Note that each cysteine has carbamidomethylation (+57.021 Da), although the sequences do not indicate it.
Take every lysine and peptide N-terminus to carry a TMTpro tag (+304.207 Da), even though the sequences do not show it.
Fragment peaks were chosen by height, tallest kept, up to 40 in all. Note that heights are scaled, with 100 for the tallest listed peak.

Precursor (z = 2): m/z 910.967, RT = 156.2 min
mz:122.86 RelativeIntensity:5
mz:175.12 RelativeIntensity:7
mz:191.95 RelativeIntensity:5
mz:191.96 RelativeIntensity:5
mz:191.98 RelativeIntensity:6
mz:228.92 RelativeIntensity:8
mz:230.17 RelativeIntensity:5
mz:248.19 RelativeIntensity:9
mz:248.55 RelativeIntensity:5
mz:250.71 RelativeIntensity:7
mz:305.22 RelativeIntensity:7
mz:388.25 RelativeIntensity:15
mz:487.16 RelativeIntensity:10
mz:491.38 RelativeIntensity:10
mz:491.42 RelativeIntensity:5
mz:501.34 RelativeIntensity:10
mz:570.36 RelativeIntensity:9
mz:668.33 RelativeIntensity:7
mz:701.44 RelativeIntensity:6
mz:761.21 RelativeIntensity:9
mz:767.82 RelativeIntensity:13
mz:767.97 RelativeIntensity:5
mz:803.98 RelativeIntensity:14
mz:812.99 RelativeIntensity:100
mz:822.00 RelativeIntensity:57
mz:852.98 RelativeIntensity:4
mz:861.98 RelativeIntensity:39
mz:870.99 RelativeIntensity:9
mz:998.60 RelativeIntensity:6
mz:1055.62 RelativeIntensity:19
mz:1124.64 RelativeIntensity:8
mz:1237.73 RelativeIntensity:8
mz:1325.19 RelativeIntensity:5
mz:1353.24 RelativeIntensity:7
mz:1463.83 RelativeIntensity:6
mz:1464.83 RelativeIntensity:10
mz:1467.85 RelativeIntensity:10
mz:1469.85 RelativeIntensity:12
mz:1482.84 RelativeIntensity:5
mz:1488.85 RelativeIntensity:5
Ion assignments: 175.12 y1, 701.44 y7, 998.60 y10, 1055.62 y11, 1124.64 y12-H3PO4, 1237.73 y13-H3PO4, 501.34 b2-H3PO4, 668.33 b3-H3PO4, 861.98 precursor-H3PO4 2+, 305.22 tag ion
Top candidate: T(+79.97)LS(+79.97)GPVTGLLATAR (90%)
Protein match: Caskin-1 (Caskin1, Q6P9K8)
Species: Mus musculus
Measured neutral mass: 1819.919 Da

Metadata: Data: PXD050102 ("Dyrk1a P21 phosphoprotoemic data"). The sample is from Mus musculus. Proteins were digested with trypsin. Instrument = Orbitrap Fusion; fragmentation = HCD.